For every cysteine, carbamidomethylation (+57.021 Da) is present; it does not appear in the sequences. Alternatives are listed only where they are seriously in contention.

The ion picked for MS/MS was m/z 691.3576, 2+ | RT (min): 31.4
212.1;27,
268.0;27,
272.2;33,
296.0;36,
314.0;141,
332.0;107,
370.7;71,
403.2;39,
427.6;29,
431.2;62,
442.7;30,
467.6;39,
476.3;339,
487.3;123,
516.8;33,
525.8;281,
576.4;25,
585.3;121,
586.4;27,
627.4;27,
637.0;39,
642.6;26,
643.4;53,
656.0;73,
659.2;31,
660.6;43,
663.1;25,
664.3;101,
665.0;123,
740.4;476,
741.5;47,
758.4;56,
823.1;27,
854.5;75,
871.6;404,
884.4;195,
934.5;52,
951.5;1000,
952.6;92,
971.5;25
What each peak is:
272.2  y2
314.0  b3-H2O
332.0  b3
370.7  y7 2+
403.2  a4
431.2  b4
476.3  y9 2+
487.3  y4
525.8  y10 2+
586.4  y5
643.4  y6
740.4  y7
741.5  y7 isotope
854.5  y8
934.5  y9-NH3
951.5  y9
952.6  y9 isotope
Candidate peptides:
1. (fo)-STDVPNPGVSKPR - 0.80
Observed mass: 1380.701 Da

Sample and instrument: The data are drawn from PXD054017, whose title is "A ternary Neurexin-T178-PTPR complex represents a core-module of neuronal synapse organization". The study covers Mus musculus and Rattus norvegicus. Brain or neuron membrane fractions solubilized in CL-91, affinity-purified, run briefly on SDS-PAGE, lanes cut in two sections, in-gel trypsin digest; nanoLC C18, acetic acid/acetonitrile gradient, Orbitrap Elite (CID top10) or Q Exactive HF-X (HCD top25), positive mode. The sample: material: brain membrane fraction; treatment: affinity purification with anti-RTN4R; method: Orbitrap Elite, CID top10. Digested with trypsin. Fragment masses are of low resolution, good to about 0.5 m/z.